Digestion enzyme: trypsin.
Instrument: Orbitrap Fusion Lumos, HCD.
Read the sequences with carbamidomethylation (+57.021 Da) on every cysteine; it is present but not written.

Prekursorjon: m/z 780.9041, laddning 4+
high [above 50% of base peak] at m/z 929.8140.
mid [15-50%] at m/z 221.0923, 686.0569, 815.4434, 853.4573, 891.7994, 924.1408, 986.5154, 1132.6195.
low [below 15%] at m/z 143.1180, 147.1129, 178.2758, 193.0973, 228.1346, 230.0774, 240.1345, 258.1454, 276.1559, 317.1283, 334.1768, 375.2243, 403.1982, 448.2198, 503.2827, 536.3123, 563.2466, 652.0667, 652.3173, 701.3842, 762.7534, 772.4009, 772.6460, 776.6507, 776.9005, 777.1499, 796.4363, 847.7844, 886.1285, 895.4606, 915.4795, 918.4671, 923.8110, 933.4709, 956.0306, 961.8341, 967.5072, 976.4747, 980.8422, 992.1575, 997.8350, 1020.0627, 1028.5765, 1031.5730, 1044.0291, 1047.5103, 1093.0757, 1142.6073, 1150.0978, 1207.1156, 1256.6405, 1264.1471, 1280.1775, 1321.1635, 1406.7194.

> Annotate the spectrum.
147.1129: y1, 276.1559: y2, 375.2243: y3, 503.2827: y4, 701.3842: y6, 536.3123: y9²⁺, 1028.5765: y17²⁺, 686.0569: y17³⁺, 762.7534: y19³⁺, 796.4363: y20³⁺, 815.4434: y21³⁺, 853.4573: y22³⁺, 891.7994: y23³⁺, 929.8140: y24³⁺, 967.5072: y25³⁺, 986.5154: y26³⁺, 221.0923: b2, 334.1768: b3, 448.2198: b4, 563.2466: b5, 258.1454: y2-H2O, 1020.0627: y17-NH3²⁺, 193.0973: a2, 776.6507: parent-NH3⁴⁺, 228.1346: IN internal, 230.0774: ND internal, 776.9005: parent-NH3⁴⁺ isotope, 777.1499: parent-NH3⁴⁺ 2nd isotope

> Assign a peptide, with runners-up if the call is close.
YGINDNGTTEPRVLYQLDRITPTQVEK [confident]

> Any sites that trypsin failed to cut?
Yes: after R12 and R19 (2 in all).

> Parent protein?
DNA-directed RNA polymerase III subunit RPC1 (POLR3A, O14802, Homo sapiens), residues 987 to 1013.

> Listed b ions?
b2, b3, b4 and b5.